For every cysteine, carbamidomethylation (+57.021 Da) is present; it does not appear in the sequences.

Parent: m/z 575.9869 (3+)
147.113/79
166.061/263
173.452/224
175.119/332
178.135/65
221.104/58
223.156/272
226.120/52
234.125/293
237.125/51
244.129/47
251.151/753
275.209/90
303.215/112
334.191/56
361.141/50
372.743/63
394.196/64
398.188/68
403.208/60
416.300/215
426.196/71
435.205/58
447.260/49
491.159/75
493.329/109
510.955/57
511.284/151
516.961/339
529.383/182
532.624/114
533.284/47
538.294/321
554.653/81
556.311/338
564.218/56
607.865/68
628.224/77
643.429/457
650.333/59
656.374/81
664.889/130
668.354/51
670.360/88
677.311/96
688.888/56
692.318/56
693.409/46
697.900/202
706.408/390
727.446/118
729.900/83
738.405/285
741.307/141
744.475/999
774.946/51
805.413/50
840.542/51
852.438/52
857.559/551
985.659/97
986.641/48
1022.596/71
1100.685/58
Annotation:
y1 +R: 175.119
y2 +K: 303.215
y3 +L: 416.300
y4 +L: 529.383
y5 +N: 643.429
y6 +T: 744.475
y6++: 372.743
y7 +L: 857.559
y8 +K: 985.659
y8++: 493.329
y9 +D: 1100.685
y10++ +N: 607.865
y11++ +N: 664.889
y12++ +M[+15.9949]: 738.405
y13+++ +H: 538.294
b2 +LH: 251.151
b3 +M[+15.9949]: 398.188
b6 +NND: 741.307
b7++ +K: 435.205
y6-NH3: 727.446
y7-NH3: 840.542
y11-NH3++: 656.374
y12-CH4SO++: 706.408
y12-NH3++: 729.900
b3-CH4SO: 334.191
b7-H2O++: 426.196
a2: 223.156
precursor-CH4SO+++: 554.653
int(DK): 244.129
int(M[+15.9949]NND): 491.159
Potential peptides:
* LHM[+15.9949]NNDKLTNLLKR, probability 99%
Modified residues: oxidation on M3; Theoretical neutral mass: 1724.9356 Da; Error: +1.9 ppm; Matched intensity: 64%; Bond coverage: 13 of 13; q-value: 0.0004; Organism: Fusobacterium nucleatum; Precursor neutral mass: 1724.939 Da

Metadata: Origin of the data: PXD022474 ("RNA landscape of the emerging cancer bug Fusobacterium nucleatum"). The biological material was derived from Fusobacterium nucleatum subsp. nucleatum ATCC 23726. Sample conditions: strain: ATCC 23726. The digesting enzyme was trypsin. The mass spectrometer used was Orbitrap Fusion, with HCD as the fragmentation method.